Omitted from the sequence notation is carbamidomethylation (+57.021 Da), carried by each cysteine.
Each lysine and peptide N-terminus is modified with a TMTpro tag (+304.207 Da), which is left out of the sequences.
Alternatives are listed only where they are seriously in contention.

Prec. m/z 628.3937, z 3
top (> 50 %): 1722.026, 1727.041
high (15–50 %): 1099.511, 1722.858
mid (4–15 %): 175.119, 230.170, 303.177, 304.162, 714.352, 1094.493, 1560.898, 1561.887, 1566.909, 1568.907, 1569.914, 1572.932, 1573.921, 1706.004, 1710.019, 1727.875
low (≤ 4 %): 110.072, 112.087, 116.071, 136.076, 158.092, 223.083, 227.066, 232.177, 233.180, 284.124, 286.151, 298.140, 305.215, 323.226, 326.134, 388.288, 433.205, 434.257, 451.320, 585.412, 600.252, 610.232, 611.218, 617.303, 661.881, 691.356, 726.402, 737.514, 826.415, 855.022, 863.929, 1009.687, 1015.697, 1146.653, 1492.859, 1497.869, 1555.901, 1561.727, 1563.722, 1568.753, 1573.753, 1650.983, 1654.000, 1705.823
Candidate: KKPGQEGAR (0.90)
Formula: C64[13C]21H146N18[15N]6O22 | Monoisotopic mass: 1882.1570 Da | Explained intensity: 12% | Backbone bonds with an ion: 5 of 8 | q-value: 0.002 | Protein: Small ribosomal subunit protein uS9m (MRPS9, A0A9F3QTI5) | Protein's organism: Python bivittatus | Neutral mass: 1882.159 Da
What each peak is: 112.087: imm R-NH3; 158.092: y1-NH3; 175.119: y1; 286.151: y3-NH3; 303.177: y3; 305.215: tag ion; 585.412: b2++; 617.303: y6; 714.352: y7; 737.514: b1; 855.022: b8++; 1146.653: y8

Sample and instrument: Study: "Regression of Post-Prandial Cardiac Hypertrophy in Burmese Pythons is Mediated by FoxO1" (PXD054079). Sample origin: Python bivittatus. Experimental condition: material: heart ventricle tissue; mixed: pooled feeding timepoints (TMT multiplex). The protein sample was treated with trypsin for digestion. Instrument = Q Exactive HF-X. Fragments with a clear isotope pattern were recalculated as singly charged ions.